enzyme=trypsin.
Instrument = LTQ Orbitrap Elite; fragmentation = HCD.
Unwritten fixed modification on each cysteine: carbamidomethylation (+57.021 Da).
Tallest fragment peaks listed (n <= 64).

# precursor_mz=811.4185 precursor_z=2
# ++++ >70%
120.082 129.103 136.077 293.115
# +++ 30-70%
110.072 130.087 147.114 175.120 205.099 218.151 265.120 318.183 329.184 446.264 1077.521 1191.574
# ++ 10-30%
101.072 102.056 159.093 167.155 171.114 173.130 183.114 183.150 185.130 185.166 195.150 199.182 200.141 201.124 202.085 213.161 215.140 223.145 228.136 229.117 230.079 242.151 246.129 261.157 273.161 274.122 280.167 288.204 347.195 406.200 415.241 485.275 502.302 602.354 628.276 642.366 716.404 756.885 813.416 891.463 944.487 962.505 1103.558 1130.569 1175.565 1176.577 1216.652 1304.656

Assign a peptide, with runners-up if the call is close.
1. YEILDNQMIQLNK (0.99)

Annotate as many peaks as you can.
immonium Q	101.072
immonium E	102.056
y1-H2O	129.103
y1-NH3	130.087
immonium Y	136.077
y1	147.114
y2	261.157
a2	265.120
b2	293.115
b3	406.200
y4-NH3	485.275
y4	502.302
y9	1103.558
y10	1216.652

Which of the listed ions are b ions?
b2 and b3.

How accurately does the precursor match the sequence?
Compared with the calculated m/z (811.4163), the error amounts to +2.7 ppm.

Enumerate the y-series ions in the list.
y1, y2, y4, y9 and y10.

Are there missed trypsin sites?
There are none.